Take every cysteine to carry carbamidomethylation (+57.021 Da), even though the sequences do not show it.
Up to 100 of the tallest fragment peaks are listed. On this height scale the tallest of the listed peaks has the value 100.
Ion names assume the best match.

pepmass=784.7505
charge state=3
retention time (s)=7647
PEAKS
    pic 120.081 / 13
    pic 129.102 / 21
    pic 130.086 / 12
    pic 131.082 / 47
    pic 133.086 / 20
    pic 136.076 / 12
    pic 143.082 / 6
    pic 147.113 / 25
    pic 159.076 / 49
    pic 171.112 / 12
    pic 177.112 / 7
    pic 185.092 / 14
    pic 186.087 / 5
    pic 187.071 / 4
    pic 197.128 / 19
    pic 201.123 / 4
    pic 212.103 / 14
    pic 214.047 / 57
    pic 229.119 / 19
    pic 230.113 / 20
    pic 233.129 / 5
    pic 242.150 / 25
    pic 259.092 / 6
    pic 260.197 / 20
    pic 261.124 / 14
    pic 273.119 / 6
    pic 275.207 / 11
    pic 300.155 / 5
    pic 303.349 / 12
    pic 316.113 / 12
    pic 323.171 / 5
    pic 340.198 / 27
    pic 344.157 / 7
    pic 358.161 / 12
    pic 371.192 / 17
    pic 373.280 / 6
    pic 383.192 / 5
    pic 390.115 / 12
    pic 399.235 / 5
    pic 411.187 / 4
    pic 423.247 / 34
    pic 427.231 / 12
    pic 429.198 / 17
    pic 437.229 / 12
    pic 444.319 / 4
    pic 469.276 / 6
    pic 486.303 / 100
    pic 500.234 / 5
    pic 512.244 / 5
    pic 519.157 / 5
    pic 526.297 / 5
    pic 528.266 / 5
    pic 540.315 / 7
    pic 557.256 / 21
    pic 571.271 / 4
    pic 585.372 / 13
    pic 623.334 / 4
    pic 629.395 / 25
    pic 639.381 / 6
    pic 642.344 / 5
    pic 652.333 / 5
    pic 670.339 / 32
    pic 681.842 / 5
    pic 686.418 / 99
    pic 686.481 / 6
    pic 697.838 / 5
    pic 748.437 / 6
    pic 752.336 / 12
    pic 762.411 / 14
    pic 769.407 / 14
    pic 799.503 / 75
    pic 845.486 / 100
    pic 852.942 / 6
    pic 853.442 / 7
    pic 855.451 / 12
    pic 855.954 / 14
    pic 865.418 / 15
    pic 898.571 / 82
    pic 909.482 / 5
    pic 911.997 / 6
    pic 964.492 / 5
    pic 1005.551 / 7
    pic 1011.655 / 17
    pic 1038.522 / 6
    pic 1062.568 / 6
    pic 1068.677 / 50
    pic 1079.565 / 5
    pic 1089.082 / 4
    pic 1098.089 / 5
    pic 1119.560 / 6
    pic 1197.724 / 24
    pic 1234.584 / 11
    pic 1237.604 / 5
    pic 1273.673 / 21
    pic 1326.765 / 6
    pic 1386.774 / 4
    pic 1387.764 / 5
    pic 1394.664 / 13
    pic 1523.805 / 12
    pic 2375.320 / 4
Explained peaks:
147.113,y1 +K
275.207,y2 +K
486.303,y4 +PN
585.372,y5 +V
748.437,y6 +Y
845.486,y7 +P
423.247,y7++
1273.673,y11
1386.774,y12 +I
762.411,y13++ +H
855.451,y14++ +W
911.997,y15++ +I
159.076,b2 +SA
230.113,b3 +A
344.157,b4 +N
1079.565,b10
1394.664,b13 +GEE
697.838,b13++
129.102,y1-H2O
130.086,y1-NH3
469.276,y4-NH3
1089.082,y19-NH3++
212.103,b3-H2O
512.244,b6-H2O
1119.560,b11-NH3
131.082,a2
273.119,internal ANS
300.155,internal IGE
316.113,internal GEE
340.198,internal PNK
429.198,internal IGEE
437.229,internal IWH
136.076,imm Y
855.954,y14++ isotope
Peptide call: SAANSVIWHIGEEIPYVPNKK
ID confidence: 99%
Could also be: none
Calculated monoisotopic mass: 2351.2274 Da | Mass error: +1.0 ppm | Cleavages seen: 15 of 20 | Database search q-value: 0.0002 | Neutral mass: 2351.230 Da | Residues the ladder does not order: S1-A2, S5-V6, G11-E13, P18-N19

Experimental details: Organism: Nautilia sp. PV-1. Recorded for this sample: strain: PV-1; material: cells; genome: NZ_CP026530. The protein sample was treated with trypsin for digestion. The instrument used was Q Exactive HF.